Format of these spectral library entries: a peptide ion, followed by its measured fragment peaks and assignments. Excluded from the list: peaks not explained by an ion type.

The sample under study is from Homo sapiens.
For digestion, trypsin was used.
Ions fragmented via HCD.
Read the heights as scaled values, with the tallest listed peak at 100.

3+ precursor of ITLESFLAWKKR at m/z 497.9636
120.081; 13% (imm. F)
175.119; 24% (y1)
187.144; 82% (a2)
197.129; 16% (b2-H2O)
207.113; 13% (internal SF-CO)
215.139; 58% (b2)
235.108; 8% (internal SF)
243.134; 16% (internal LE)
303.214; 12% (y2)
310.214; 5% (b3-H2O)
312.157; 5% (internal LES-H2O)
330.165; 8% (internal LES)
344.183; 3% (internal TLE)
344.717; 3% (y5 2+)
346.142; 4% (internal ESF-H2O)
348.192; 4% (internal SFL)
364.152; 3% (internal ESF)
401.260; 5% (y6 2+)
431.309; 15% (y3)
474.794; 8% (y7 2+)
477.238; 4% (internal LESF)
518.310; 41% (y8 2+)
573.827; 18% (y9-H2O 2+)
582.831; 50% (y9 2+)
617.389; 30% (y4)
630.369; 6% (y10-H2O 2+)
639.373; 100% (y10 2+)
680.892; 5% (y11-H2O 2+)
688.427; 45% (y5)
689.896; 90% (y11 2+)
801.511; 32% (y6)
948.578; 15% (y7)
1035.612; 34% (y8)
1164.656; 20% (y9)
How sure: 0.99

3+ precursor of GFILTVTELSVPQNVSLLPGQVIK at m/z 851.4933
120.081; 3% (imm. F)
147.112; 3% (y1)
177.102; 3% (a2)
198.123; 3% (internal PQ-CO)
201.123; 2% (internal TV)
205.097; 5% (b2)
226.118; 21% (internal PQ)
227.176; 2% (internal IL)
231.095; 3% (internal TE)
260.195; 2% (y2)
283.138; 10% (internal PGQ)
318.180; 23% (b3)
340.159; 24% (internal PQN)
382.206; 12% (internal PGQV)
431.263; 9% (b4)
439.229; 29% (internal VPQN)
495.288; 9% (internal PGQVI)
514.298; 3% (b5-H2O)
532.310; 3% (b5)
613.372; 20% (b6-H2O)
631.377; 3% (b6)
639.348; 4% (internal PQNVSL)
641.396; 100% (y6)
688.407; 4% (y13-NH3 2+)
696.913; 47% (y13 2+)
714.417; 3% (b7-H2O)
732.415; 3% (b7)
754.482; 37% (y7)
781.460; 4% (y15-NH3 2+)
843.462; 9% (b8-H2O)
861.458; 5% (b8)
867.568; 22% (y8)
954.597; 69% (y9)
974.555; 3% (b9)
1053.661; 10% (y10)
1061.591; 4% (b10)
1142.644; 5% (b11-H2O)
1167.702; 13% (y11)
1392.823; 32% (y13)
How sure: 0.99

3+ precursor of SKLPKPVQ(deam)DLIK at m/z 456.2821
129.103; 100% (y1-H2O)
130.087; 9% (y1-NH3)
147.113; 14% (y1)
198.124; 4% (b2-H2O)
199.108; 1% (b2-NH3)
216.135; 13% (b2)
260.198; 2% (y2)
311.209; 7% (b3-H2O)
329.219; 9% (b3)
339.240; 3% (internal KLP)
373.281; 1% (y3)
407.240; 6% (y7 2+)
441.198; 3% (internal PVQ(deam)D)
471.287; 3% (y8 2+)
471.791; 3% (y8 2+ isotope)
519.815; 5% (y9 2+)
554.284; 4% (internal PVQ(deam)DL)
576.358; 10% (y10 2+)
617.359; 4% (y5)
666.347; 2% (internal PKPVQ(deam)D)
667.365; 3% (internal PVQ(deam)DLI)
716.426; 4% (y6)
795.460; 1% (y7-H2O)
813.474; 27% (y7)
941.563; 2% (y8)
994.555; 1% (b9)
How sure: 0.99

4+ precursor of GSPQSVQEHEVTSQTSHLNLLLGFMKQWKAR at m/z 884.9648
110.072; 6% (imm. H)
120.082; 8% (imm. F)
175.120; 5% (y1)
272.161; 10% (y4-NH3 2+)
313.153; 5% (internal SPQ)
560.336; 6% (y4)
688.393; 10% (y5)
816.495; 6% (y6)
848.948; 54% (y29 4+)
849.199; 100% (y29 4+ isotope)
849.450; 62% (y29 4+ 2nd isotope)
859.507; 6% (y14 2+)
880.461; 7% (prec-H2O 4+)
880.710; 11% (prec-NH3 4+)
880.958; 12% (prec-NH3 4+ isotope)
908.822; 7% (y23 3+)
928.036; 6% (y15 2+)
947.529; 5% (y7)
971.557; 5% (y16 2+)
994.525; 8% (y25 3+)
1022.069; 6% (y17 2+)
1027.551; 5% (y26 3+)
1056.557; 22% (y27 3+)
1099.242; 4% (y28 3+)
1129.630; 5% (y19 2+)
1131.595; 7% (y29 3+)
1151.622; 12% (y9)
1180.148; 9% (y20 2+)
1229.693; 5% (y21 2+)
1264.705; 7% (y10)
1294.223; 4% (y22 2+)
How sure: 0.99